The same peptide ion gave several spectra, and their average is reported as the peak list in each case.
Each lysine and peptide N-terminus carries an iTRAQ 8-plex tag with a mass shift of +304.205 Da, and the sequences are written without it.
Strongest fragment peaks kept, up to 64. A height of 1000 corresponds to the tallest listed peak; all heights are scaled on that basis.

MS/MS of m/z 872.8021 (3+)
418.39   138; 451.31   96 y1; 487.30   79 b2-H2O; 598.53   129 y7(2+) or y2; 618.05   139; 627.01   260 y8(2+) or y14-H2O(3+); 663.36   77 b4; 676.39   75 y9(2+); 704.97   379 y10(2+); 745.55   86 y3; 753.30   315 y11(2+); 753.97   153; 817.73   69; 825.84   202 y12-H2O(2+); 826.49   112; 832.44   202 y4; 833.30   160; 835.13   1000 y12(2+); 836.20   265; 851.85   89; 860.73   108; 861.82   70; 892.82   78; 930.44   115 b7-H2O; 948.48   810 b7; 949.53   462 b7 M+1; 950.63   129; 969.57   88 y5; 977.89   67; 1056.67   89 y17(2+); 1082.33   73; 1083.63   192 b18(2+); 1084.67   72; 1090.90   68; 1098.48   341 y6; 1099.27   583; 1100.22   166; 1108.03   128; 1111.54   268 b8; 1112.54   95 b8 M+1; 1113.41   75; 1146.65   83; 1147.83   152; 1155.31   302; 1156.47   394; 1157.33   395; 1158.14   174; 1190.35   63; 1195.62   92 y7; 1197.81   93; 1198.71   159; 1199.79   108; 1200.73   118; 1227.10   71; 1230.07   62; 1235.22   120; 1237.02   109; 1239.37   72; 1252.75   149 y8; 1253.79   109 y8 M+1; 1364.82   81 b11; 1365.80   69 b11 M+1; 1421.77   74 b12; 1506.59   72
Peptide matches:
#1 SISAGLDYPGVGPEHSFFK, 99%
PTMs: only the fixed ones | Formula: C107[13C]14H182N28[15N]2O34 | Calculated monoisotopic mass: 2615.3845 Da | Backbone bonds with an ion: 13 of 18 | Protein match: Tryptophan synthase beta chain 1, chloroplastic (TSB1, P14671) | Residues: 377-395 | Protein's organism: Arabidopsis thaliana

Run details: The sample was sourced from Arabidopsis thaliana. For these spectra the fragmentation method was CID. Fragments were measured at unit resolution, so match them within 0.5 m/z.